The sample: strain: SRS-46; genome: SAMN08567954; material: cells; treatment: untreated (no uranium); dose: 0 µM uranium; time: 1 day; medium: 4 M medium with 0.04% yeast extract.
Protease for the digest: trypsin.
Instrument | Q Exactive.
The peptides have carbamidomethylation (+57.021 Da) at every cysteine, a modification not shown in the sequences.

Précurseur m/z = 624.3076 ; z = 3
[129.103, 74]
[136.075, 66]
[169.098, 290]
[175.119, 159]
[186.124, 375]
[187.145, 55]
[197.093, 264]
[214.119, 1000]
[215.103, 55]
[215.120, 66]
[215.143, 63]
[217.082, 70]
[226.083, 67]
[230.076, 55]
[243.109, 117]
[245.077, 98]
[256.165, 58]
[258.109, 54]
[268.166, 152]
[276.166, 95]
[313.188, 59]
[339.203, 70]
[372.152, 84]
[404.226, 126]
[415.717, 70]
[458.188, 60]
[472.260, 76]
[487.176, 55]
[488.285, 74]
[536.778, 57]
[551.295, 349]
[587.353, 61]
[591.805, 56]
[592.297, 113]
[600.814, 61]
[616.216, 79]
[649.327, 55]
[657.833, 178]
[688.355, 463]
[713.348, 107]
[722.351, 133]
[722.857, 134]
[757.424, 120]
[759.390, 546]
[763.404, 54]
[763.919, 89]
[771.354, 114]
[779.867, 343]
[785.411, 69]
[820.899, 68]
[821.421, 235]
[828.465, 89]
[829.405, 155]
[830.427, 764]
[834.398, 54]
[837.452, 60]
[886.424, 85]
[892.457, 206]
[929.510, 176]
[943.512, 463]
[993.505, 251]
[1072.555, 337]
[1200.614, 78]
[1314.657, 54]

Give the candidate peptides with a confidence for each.
VNVDENQELAAHFQTR
Assignment confidence: confident
Competing matches: -

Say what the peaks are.
175.12 -> y1+ | 186.12 -> a2+ | 197.09 -> b2-NH3+ | 214.12 -> b2+ | 215.10 -> internal VD | 217.08 -> internal DE-CO | 243.11 -> internal NQ | 245.08 -> internal DE | 256.17 -> internal LAA | 258.11 -> internal QE | 276.17 -> y2+ | 313.19 -> b3+ | 372.15 -> internal ENQ | 404.23 -> y3+ | 415.72 -> y7++ | 458.19 -> internal NVDE | 472.26 -> y8++ | 487.18 -> internal DENQ | 536.78 -> y9++ | 551.30 -> y4+ | 591.81 -> y10-H2O++ | 592.30 -> y10-NH3++ | 600.81 -> y10++ | 657.83 -> y11++ | 688.36 -> y5+ | 713.35 -> y12-H2O++ | 722.35 -> y12++ | 722.86 -> y12++ iso1 | 759.39 -> y6+ | 771.35 -> y13-NH3++ | 779.87 -> y13++ | 829.41 -> y14++ | 830.43 -> y7+ | 886.42 -> y15++ | 943.51 -> y8+ | 1072.56 -> y9+ | 1200.61 -> y10+ | 1314.66 -> y11+